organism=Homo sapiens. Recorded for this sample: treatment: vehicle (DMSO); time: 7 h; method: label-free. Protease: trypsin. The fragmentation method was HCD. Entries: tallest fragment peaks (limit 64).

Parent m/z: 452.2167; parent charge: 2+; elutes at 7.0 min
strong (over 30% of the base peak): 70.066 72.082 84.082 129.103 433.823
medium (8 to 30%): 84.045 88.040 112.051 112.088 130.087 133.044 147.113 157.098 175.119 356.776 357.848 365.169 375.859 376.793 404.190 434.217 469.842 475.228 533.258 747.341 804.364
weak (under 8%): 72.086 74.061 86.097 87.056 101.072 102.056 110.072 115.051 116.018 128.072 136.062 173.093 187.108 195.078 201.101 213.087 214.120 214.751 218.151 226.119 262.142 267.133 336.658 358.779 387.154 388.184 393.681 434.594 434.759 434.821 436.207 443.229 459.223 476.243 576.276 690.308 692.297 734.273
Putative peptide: VGGGGTAGGDR, probability 0.99
PTMs: none | Chemical formula: C34H58N14O15 | Error: -1.9 ppm | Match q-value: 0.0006 | Source protein: Eukaryotic translation initiation factor 3 subunit J (EIF3J, O75822) | Species: Homo sapiens | Observed mass: 902.419 Da | Residues the ladder does not order: G8-D10
Marked peaks:
  72.082 Imm-V
  129.103 a2
  157.098 b2
  175.119 y1
  804.364 y10
  404.190 y4
  112.088 Imm-R-NH3
  475.228 y5
  88.040 Imm-D
  365.169 y9-H2O++
  747.341 y9
  74.061 Imm-T
  336.658 y8-H2O++
  214.120 b3
  393.681 y10-H2O++
  576.276 y6
Likely also present: KSDGAC[+57.0215]DSPSSDK, charge 3, m/z 451.86; its peaks: y1 147.113, y2 262.142, b4 388.184, y4 436.207, b5 459.223, y5 533.258